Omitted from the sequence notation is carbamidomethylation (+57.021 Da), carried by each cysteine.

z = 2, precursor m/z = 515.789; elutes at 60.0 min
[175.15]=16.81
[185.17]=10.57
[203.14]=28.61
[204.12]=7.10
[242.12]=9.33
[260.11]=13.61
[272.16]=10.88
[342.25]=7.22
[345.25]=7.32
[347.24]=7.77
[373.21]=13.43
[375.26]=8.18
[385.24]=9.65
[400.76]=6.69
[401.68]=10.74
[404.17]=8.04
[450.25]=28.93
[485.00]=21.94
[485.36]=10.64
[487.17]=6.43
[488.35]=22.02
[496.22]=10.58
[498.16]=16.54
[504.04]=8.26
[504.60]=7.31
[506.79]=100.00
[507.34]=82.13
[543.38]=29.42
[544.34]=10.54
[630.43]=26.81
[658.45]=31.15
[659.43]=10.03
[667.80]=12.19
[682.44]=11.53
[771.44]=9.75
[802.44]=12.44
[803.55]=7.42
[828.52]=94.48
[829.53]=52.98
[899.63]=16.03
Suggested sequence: TTGLDPVSLK
Confidence in the match: 0.99
Alternatives: none
PTMs: none
Elemental formula: C45H79N11O16
Calculated mass: 1029.5706 Da
Matched intensity: 59%
Bonds covered: 5 of 9
Protein: IPT/TIG domain-containing protein (AB1Y20_017818, A0AB34JN64)
Protein positions: 502-511
Organism: Prymnesium parvum
Observed mass: 1029.563 Da
Residues the ladder does not order: P6-V7, S8-K10
Peak assignments: 175.15 a2 | 185.17 b2-H2O | 203.14 b2 | 242.12 b3-H2O | 260.11 b3 | 272.16 y5++ | 345.25 a4 | 347.24 y3 | 373.21 b4 | 488.35 b5 | 506.79 precursor-H2O++ | 543.38 y5 | 544.34 y5 iso1 | 658.45 y6 | 659.43 y6 iso1 | 771.44 b8 or y7 | 828.52 y8 | 829.53 y8 iso1

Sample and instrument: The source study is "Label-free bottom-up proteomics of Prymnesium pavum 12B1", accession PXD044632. Species of origin: Prymnesium parvum. Digestion of the proteins employed trypsin. The peptide ions were fragmented by CID; the mass spectrometer was Orbitrap Fusion. Low-resolution MS/MS; allow 0.5 m/z on fragment masses.